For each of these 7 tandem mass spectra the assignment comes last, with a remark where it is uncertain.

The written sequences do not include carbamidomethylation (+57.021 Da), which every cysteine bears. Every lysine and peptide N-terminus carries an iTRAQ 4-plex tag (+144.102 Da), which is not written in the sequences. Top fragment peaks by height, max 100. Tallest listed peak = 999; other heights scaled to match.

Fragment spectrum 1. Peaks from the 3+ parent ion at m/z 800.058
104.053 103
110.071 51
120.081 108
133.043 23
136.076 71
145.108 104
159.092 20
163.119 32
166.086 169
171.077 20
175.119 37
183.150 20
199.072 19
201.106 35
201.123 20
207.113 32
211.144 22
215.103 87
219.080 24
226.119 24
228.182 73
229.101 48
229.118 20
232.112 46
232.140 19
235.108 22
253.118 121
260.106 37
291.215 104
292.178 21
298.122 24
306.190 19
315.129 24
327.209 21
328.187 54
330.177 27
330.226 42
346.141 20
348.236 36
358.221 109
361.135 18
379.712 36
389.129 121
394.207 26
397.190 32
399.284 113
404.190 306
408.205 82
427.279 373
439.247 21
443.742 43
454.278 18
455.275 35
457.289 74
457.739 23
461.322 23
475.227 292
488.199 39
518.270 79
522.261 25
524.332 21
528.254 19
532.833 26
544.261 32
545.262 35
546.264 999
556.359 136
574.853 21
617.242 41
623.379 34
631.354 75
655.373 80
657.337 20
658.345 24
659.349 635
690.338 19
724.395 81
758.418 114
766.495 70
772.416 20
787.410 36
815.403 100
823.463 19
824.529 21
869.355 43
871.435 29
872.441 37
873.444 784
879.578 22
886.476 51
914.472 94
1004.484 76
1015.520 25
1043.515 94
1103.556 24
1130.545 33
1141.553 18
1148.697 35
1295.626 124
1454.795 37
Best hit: SGDAAIVDMVPGKPMCVESF
Confidence in the match: 99%
Formula: C98[13C]6H168N24[15N]2O32S3
Taxon: Mus musculus
Cleavage: one end was not made by the enzyme
Explained peaks: 166.086 y1 | 253.118 y2 | 869.355 y7 | 1141.553 y8 | 1295.626 y10 | 232.140 b1 | 404.190 b3 | 475.227 b4 | 546.264 b5 | 659.349 b6 | 758.418 b7 | 873.444 b8 | 1004.484 b9 | 1103.556 b10 | 235.108 y2-H2O | 528.254 b5-H2O | 518.270 a5 | 631.354 a6 | 201.106 PM-CO internal | 201.123 VE-CO internal | 215.103 VD internal | 229.101 PM internal | 229.118 VE internal | 232.112 CV-CO internal | 260.106 CV internal | 315.129 GDAA internal | 328.187 IVD internal | 330.226 GK internal | 346.141 VDM internal | 389.129 PMC internal | 427.279 PGK internal | 488.199 PMCV internal | 524.332 PGKP internal | 617.242 PMCVE internal | 655.373 PGKPM internal | 815.403 PGKPMC internal | 104.053 imm M | 120.081 imm F | 133.043 imm C(cam) | 145.108 cleaved tag

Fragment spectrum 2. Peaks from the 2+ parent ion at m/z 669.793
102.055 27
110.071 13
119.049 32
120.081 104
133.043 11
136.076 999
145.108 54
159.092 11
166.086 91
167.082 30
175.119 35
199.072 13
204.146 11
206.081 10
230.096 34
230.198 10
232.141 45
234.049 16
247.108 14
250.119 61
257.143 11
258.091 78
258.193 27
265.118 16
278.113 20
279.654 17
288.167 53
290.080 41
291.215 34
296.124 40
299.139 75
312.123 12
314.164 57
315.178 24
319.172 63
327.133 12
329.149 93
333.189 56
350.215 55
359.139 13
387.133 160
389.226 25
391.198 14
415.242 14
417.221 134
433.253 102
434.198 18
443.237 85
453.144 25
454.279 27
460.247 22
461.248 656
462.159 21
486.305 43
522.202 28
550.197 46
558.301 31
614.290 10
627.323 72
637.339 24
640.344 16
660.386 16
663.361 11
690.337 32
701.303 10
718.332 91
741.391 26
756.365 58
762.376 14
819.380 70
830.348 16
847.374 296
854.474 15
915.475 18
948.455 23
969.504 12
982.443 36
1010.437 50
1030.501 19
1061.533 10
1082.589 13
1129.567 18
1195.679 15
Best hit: STQPCEYYF
Confidence in the match: 99%
Formula: C58[13C]3H83N12[15N]O19S
Taxon: Mus musculus
Cleavage: one end was not made by the enzyme
Explained peaks: 166.086 y1 | 329.149 y2 | 232.141 b1 | 333.189 b2 | 461.248 b3 | 558.301 b4 | 718.332 b5 | 847.374 b6 | 1010.437 b7 | 315.178 b2-H2O | 443.237 b3-H2O | 701.303 b5-NH3 | 830.348 b6-NH3 | 204.146 a1 | 433.253 a3 | 690.337 a5 | 819.380 a6 | 982.443 a7 | 230.096 PC-CO internal | 258.091 PC internal | 290.080 CE internal | 299.139 YY-CO internal | 327.133 YY internal | 387.133 PCE internal | 453.144 CEY internal | 550.197 PCEY internal | 102.055 imm E | 120.081 imm F | 133.043 imm C(cam) | 136.076 imm Y | 145.108 cleaved tag

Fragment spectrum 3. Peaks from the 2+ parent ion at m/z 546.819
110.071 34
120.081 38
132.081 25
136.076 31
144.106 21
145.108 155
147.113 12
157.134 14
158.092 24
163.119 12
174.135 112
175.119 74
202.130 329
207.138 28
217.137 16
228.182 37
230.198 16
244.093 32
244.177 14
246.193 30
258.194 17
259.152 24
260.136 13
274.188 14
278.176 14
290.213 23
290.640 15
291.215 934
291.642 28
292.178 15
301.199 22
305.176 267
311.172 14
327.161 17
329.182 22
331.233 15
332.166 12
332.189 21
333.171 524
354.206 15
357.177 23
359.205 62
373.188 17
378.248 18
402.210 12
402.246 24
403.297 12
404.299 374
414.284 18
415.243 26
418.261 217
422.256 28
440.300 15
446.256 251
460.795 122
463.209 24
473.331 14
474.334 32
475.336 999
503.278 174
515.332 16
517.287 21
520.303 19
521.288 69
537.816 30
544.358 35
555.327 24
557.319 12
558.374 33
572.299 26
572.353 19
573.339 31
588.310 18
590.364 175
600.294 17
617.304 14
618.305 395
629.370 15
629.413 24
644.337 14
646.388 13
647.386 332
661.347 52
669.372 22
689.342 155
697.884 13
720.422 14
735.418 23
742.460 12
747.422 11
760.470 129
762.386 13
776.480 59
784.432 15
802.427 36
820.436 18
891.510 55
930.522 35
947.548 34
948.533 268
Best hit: GMLGN[Deamidated]AIK
Confidence in the match: 99%
Formula: C42[13C]6H85N11[15N]2O13S
Explained peaks: 291.215 y1 | 404.299 y2 | 475.336 y3 | 590.364 y4 | 647.386 y5 | 760.470 y6 | 891.510 y7 | 202.130 b1 | 333.171 b2 | 446.256 b3 | 503.278 b4 | 618.305 b5 | 689.342 b6 | 802.427 b7 | 274.188 y1-NH3 | 572.353 y4-H2O | 573.339 y4-NH3 | 600.294 b5-H2O | 174.135 a1 | 305.176 a2 | 418.261 a3 | 661.347 a6 | 537.816 p-H2O(2+) | 244.093 GN[Deamidated]A internal | 357.177 LGN[Deamidated]A internal | 145.108 cleaved tag

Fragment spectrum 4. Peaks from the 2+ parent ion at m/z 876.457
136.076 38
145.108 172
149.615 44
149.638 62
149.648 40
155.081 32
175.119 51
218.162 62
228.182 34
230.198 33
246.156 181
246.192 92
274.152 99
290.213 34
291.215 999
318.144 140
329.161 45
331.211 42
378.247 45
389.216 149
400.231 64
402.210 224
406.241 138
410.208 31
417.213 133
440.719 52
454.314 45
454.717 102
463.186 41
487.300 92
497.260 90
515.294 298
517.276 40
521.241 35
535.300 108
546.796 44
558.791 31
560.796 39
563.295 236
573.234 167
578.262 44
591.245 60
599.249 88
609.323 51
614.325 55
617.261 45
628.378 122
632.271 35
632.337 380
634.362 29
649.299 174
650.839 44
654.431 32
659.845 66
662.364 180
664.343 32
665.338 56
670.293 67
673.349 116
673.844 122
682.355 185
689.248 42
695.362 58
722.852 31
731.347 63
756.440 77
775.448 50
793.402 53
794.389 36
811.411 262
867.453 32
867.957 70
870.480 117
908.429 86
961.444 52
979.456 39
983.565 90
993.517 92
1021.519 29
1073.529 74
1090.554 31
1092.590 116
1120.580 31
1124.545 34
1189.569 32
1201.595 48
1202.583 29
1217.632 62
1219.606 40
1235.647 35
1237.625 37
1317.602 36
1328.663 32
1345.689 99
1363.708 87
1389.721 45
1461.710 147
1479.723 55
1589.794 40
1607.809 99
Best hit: EQLIQNLVPEDK + a calcium ion in place of two protons (+37.947 Da) (site open)
Confidence in the match: 90%
Taxon: Mus musculus
Explained peaks: 291.215 y1 | 406.241 y2 | 573.234 y3 | 670.293 y4 | 1124.545 y8 | 1237.625 y9 | 274.152 b1 | 402.210 b2 | 515.294 b3 | 628.378 b4 | 756.440 b5 | 870.480 b6 | 983.565 b7 | 1461.710 b11 | 389.216 y2-NH3 | 979.456 y7-NH3 | 1219.606 y9-H2O | 1328.663 b10-H2O | 246.156 a1 | 487.300 a3 | 867.453 p-H2O(2+) | 145.108 cleaved tag

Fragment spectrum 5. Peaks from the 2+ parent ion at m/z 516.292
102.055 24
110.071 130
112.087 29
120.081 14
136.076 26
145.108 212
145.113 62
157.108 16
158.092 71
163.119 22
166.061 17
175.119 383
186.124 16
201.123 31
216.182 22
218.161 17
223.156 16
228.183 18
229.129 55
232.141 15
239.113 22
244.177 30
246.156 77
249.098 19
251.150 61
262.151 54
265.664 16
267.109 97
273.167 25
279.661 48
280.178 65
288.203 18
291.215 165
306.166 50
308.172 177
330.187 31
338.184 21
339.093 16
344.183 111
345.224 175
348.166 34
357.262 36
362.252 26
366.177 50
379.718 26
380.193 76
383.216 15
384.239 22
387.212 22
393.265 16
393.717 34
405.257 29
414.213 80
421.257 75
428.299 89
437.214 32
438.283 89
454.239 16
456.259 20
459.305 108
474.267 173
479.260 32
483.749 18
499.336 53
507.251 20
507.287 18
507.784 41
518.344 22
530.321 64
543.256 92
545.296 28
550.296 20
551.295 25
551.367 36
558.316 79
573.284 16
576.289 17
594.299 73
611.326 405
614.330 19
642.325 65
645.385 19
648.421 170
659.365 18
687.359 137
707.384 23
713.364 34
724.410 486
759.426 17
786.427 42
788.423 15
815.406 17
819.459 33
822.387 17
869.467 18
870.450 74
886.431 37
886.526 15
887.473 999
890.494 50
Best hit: YLHEVAR
Confidence in the match: 75%
Close rivals: YIHEVAR, probability 25%
The I/L forms fit the peaks equally well.
Explained peaks (best match): 175.119 y1 | 246.156 y2 | 345.224 y3 | 474.267 y4 | 611.326 y5 | 306.166 y5(2+) | 724.410 y6 | 308.172 b1 | 421.257 b2 | 558.316 b3 | 687.359 b4 | 344.183 b4(2+) | 786.427 b5 | 393.717 b5(2+) | 157.108 y1-H2O | 158.092 y1-NH3 | 229.129 y2-NH3 | 456.259 y4-H2O | 594.299 y5-NH3 | 707.384 y6-NH3 | 280.178 a1 | 393.265 a2 | 530.321 a3 | 659.365 a4 | 507.287 p-H2O(2+) | 223.156 LH-CO internal | 239.113 HE-CO internal | 249.098 HE-H2O internal | 251.150 LH internal | 267.109 HE internal | 348.166 HEV-H2O internal | 366.177 HEV internal | 380.193 LHE internal | 437.214 HEVA internal | 479.260 LHEV internal | 102.055 imm E | 110.071 imm H | 112.087 imm R-NH3 | 136.076 imm Y | 145.108 cleaved tag

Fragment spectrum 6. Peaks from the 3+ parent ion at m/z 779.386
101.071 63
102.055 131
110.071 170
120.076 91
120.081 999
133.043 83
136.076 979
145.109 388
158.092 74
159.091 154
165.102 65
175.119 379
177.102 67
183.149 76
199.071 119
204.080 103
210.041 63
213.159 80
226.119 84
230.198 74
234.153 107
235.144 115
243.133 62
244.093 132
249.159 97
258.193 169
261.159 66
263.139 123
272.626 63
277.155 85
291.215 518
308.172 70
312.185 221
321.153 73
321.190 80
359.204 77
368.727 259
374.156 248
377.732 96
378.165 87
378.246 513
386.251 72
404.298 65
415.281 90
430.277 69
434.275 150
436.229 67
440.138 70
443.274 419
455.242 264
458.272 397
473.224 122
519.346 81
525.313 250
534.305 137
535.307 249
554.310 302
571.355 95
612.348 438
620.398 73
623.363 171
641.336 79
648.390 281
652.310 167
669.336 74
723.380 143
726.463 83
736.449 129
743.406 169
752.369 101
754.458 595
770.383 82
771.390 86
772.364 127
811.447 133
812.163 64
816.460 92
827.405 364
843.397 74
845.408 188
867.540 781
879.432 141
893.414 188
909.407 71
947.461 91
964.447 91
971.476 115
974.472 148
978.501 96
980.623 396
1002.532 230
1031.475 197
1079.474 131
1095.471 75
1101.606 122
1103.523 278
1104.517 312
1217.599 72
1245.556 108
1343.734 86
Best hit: YFVSEGFELFCAQSFSK via the M+2 peak
Confidence in the match: 99%
Formula: C104[13C]6H156N22[15N]2O30S
Taxon: Mus musculus
Explained peaks: 291.215 y1 | 378.246 y2 | 525.313 y3 | 612.348 y4 | 811.447 y6 | 971.476 y7 | 308.172 b1 | 455.242 b2 | 554.310 b3 | 641.336 b4 | 770.383 b5 | 827.405 b6 | 974.472 b7 | 1103.523 b8 | 723.380 y5-NH3 | 752.369 b5-H2O | 101.071 imm Q | 102.055 imm E | 120.081 imm F | 133.043 imm C(cam) | 136.076 imm Y | 145.109 cleaved tag | 771.390 b5 isotope | 1104.517 b8 isotope

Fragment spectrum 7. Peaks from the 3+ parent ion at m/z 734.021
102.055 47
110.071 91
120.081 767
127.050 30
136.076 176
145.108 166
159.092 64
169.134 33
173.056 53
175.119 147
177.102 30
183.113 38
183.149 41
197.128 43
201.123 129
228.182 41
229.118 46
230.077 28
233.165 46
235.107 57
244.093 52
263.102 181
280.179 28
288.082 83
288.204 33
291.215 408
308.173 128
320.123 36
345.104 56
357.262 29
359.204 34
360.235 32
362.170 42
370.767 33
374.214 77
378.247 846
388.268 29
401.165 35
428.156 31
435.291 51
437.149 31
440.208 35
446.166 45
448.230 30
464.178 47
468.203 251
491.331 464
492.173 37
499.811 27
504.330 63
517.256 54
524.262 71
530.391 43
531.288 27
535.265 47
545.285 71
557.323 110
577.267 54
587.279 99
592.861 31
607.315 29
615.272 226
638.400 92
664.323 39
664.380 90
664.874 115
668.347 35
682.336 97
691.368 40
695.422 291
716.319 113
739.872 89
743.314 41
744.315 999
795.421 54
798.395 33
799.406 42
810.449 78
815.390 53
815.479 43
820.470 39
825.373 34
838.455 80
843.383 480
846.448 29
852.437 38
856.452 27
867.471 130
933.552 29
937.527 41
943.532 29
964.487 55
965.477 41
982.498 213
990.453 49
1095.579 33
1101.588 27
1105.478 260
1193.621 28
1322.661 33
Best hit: YCFEVFDLN[Deamidated]GDGFISK
Confidence in the match: 90%
Formula: C96[13C]6H146N20[15N]2O30S
Taxon: Mus musculus
Explained peaks: 291.215 y1 | 378.247 y2 | 491.331 y3 | 638.400 y4 | 695.422 y5 | 810.449 y6 | 867.471 y7 | 982.498 y8 | 1095.579 y9 | 308.173 b1 | 468.203 b2 | 615.272 b3 | 744.315 b4 | 843.383 b5 | 990.453 b6 | 1105.478 b7 | 360.235 y2-H2O | 964.487 y8-H2O | 965.477 y8-NH3 | 825.373 b5-H2O | 280.179 a1 | 440.208 a2 | 587.279 a3 | 716.319 a4 | 815.390 a5 | 173.056 N[Deamidated]G internal | 183.113 IS-H2O internal | 201.123 IS internal | 229.118 EV internal | 230.077 GDG internal | 235.107 FD-CO internal | 263.102 FD internal | 288.082 N[Deamidated]GD internal | 320.123 DGF internal | 345.104 N[Deamidated]GDG internal | 362.170 VFD internal | 401.165 DLN[Deamidated]G internal | 437.149 CFE internal | 102.055 imm E | 120.081 imm F | 136.076 imm Y | 145.108 cleaved tag

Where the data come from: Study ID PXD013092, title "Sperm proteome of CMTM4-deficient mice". The sample is from Mus musculus. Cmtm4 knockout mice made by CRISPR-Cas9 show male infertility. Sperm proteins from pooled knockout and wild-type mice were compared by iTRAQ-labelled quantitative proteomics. Sample conditions: material: sperm; itraq mix: Cmtm4 knockout and wild type. Digestion of the proteins employed trypsin. MS/MS acquired on Q Exactive.